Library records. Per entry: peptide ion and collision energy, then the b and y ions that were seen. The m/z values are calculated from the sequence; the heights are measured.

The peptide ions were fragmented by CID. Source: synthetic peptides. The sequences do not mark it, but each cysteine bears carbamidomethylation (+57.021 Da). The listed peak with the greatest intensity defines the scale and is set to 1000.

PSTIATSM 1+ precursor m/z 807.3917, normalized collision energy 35
[286.140:189] = b3
[338.138:81] = y3
[399.224:514] = b4
[409.175:135] = y4
[470.261:973] = b5
[522.259:270] = y5
[571.309:919] = b6
[623.307:324] = y6
[658.341:1000] = b7
[710.339:81] = y7

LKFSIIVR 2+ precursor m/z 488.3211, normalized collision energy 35
[175.119:20] = y1
[242.186:190] = b2
[274.187:20] = y2
[387.271:60] = y3
[389.255:80] = b3
[431.779:130] = y7^2+
[476.287:20] = b4
[500.355:40] = y4
[587.388:190] = y5
[589.371:30] = b5
[702.455:10] = b6
[734.456:1000] = y6
[801.523:20] = b7

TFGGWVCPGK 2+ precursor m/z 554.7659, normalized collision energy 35
[204.134:20] = y2
[249.123:180] = b2
[301.187:260] = y3
[306.145:40] = b3
[363.166:30] = b4
[430.708:30] = y8^2+
[461.218:230] = y4
[504.242:70] = y9^2+
[560.286:90] = y5
[648.314:90] = b6
[746.365:100] = y6
[803.387:100] = y7
[808.345:140] = b7
[860.408:1000] = y8
[962.419:50] = b9

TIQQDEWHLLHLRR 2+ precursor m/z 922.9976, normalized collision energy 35
[343.198:10] = b3
[444.304:10] = y3
[472.799:20] = y7^2+
[565.838:200] = y8^2+
[581.363:30] = y4
[586.283:30] = b5
[630.360:1000] = y9^2+
[687.873:50] = y10^2+
[694.447:40] = y5
[715.326:30] = b6
[751.902:30] = y11^2+
[757.891:10] = b12^2+
[807.531:140] = y6
[815.932:50] = y12^2+
[835.942:40] = b13^2+
[872.474:20] = y13^2+
[901.405:350] = b7
[944.590:30] = y7
[1038.464:80] = b8
[1130.669:90] = y8
[1151.548:100] = b9
[1259.712:30] = y9
[1264.632:90] = b10
[1374.739:20] = y10
[1401.691:50] = b11
[1514.775:40] = b12
[1670.876:160] = b13

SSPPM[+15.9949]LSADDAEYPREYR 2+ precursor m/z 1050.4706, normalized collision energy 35
[338.182:150] = y2
[467.225:20] = y3
[516.212:10] = b5
[599.778:80] = y9^2+
[629.296:20] = b6
[657.291:10] = y10^2+
[692.810:20] = y11^2+
[716.328:20] = b7
[720.379:100] = y5
[736.326:20] = y12^2+
[787.365:20] = b8
[792.868:50] = y13^2+
[866.386:60] = y14^2+
[883.442:370] = y6
[902.392:150] = b9
[914.912:10] = y15^2+
[963.415:350] = b17^2+
[1006.955:60] = y17^2+
[1012.485:50] = y7
[1017.419:300] = b10
[1083.522:1000] = y8
[1198.549:700] = y9
[1217.499:60] = b12
[1313.576:40] = y10
[1380.562:30] = b13
[1384.613:20] = y11
[1471.645:30] = y12
[1633.716:10] = b15
[1762.759:110] = b16
[1925.870:30] = y16

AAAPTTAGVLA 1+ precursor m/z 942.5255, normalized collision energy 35
[412.219:10] = b5
[513.267:40] = b6
[531.314:30] = y6
[584.304:70] = b7
[641.325:60] = b8
[729.414:250] = y8
[740.394:960] = b9
[800.451:120] = y9
[853.478:1000] = b10
[871.488:20] = y10

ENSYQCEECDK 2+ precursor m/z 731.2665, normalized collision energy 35
[244.093:30] = b2
[262.140:50] = y2
[331.125:20] = b3
[422.170:290] = y3
[484.676:50] = y7^2+
[494.188:30] = b4
[551.213:310] = y4
[566.208:150] = y8^2+
[609.724:180] = y9^2+
[622.247:60] = b5
[666.745:40] = y10^2+
[680.256:310] = y5
[782.277:20] = b6
[840.286:1000] = y6
[911.320:30] = b7
[968.345:570] = y7
[1040.363:30] = b8
[1131.408:140] = y8
[1200.393:30] = b9
[1218.440:200] = y9
[1315.420:30] = b10

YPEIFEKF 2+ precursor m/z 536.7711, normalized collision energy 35
[166.086:170] = y1
[261.123:140] = b2
[285.650:30] = y4^2+
[294.181:130] = y2
[390.166:130] = b3
[423.224:80] = y3
[454.232:230] = b7^2+
[455.239:1000] = y7^2+
[503.250:130] = b4
[570.292:260] = y4
[650.318:60] = b5
[683.376:140] = y5
[779.361:240] = b6
[812.419:290] = y6
[907.456:530] = b7
[909.472:240] = y7

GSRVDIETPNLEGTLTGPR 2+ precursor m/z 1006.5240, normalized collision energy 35
[301.162:40] = b3
[329.193:20] = y3
[400.230:30] = b4
[430.241:40] = y4
[478.246:10] = b9^2+
[515.257:850] = b5
[543.325:30] = y5
[577.812:20] = y11^2+
[628.341:110] = b6
[644.373:30] = y6
[656.331:20] = b12^2+
[684.841:80] = b13^2+
[701.394:660] = y7
[749.399:20] = y14^2+
[757.384:560] = b7
[806.912:10] = y15^2+
[830.437:140] = y8
[842.431:40] = b16^2+
[858.432:150] = b8
[870.942:30] = b17^2+
[919.468:40] = b18^2+
[934.497:40] = y17^2+
[943.521:110] = y9
[955.484:10] = b9
[978.013:40] = y18^2+
[1057.564:40] = y10
[1069.527:70] = b10
[1154.616:700] = y11
[1182.611:60] = b11
[1255.664:780] = y12
[1311.654:520] = b12
[1368.675:30] = b13
[1384.707:330] = y13
[1469.723:20] = b14
[1497.791:1000] = y14
[1582.807:70] = b15
[1612.818:110] = y15
[1683.855:40] = b16
[1711.886:90] = y16
[1740.876:40] = b17
[1837.929:20] = b18

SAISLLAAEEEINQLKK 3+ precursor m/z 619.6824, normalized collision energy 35
[272.160:72] = b3
[359.193:29] = b4
[436.764:14] = y7^2+
[472.277:43] = b5
[565.806:29] = y9^2+
[585.361:58] = b6
[601.325:87] = y10^2+
[656.398:14] = b7
[749.927:145] = y13^2+
[793.443:870] = y14^2+
[849.985:1000] = y15^2+
[885.504:29] = y16^2+

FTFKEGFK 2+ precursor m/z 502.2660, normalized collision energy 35
[147.113:30] = y1
[249.123:220] = b2
[294.181:50] = y2
[351.203:220] = y3
[378.208:320] = y6^2+
[396.192:30] = b3
[428.732:490] = y7^2+
[480.245:310] = y4
[524.287:20] = b4
[608.340:230] = y5
[653.329:130] = b5
[710.351:50] = b6
[755.409:1000] = y6
[856.456:140] = y7
[857.419:230] = b7

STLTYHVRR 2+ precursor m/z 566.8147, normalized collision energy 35
[175.119:550] = y1
[189.087:100] = b2
[284.177:330] = y4^2+
[302.171:40] = b3
[331.220:90] = y2
[352.174:30] = b6^2+
[365.709:110] = y5^2+
[401.708:70] = b7^2+
[403.219:140] = b4
[416.233:260] = y6^2+
[430.288:170] = y3
[472.775:230] = y7^2+
[479.759:120] = b8^2+
[523.299:240] = y8^2+
[566.282:10] = b5
[703.341:180] = b6
[730.411:110] = y5
[802.409:200] = b7
[831.458:110] = y6
[944.542:30] = y7
[958.510:1000] = b8